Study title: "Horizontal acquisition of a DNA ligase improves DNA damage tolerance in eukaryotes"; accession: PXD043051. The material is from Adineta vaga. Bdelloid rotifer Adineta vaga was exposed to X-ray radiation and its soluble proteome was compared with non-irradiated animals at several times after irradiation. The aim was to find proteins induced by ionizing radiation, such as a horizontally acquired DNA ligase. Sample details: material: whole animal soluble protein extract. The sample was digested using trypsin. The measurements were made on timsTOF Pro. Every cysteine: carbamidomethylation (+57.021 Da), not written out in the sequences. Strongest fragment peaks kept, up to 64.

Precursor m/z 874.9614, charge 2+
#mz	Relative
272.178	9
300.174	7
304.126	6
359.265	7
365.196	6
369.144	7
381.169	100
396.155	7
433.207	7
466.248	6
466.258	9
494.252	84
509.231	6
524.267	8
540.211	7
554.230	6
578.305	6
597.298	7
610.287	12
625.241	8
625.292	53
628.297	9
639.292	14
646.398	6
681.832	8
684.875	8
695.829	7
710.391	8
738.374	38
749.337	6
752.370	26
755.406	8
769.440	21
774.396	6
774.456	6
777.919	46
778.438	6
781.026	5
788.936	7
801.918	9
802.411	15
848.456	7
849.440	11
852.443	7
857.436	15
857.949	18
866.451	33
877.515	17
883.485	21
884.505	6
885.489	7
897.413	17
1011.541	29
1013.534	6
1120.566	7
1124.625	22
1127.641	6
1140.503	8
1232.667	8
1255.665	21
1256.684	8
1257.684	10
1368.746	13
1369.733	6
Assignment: GHWLMLQNCHLLVK
ID confidence: 0.99
Modifications: only the fixed ones | Mass error: +3.9 ppm | Explained intensity: 58%
Fragment annotation: 359.265 y3+, 381.169 b3+, 466.258 a4+, 494.252 b4+, 524.267 int. CHLL, 597.298 a5+, 625.292 b5+, 639.292 b10++, 684.875 y11++, 695.829 b11++, 738.374 b6+, 752.370 b12++, 769.440 y6+, 777.919 y12++, 883.485 y7+, 1011.541 y8+, 1124.625 y9+, 1140.503 b9+, 1255.665 y10+, 1368.746 y11+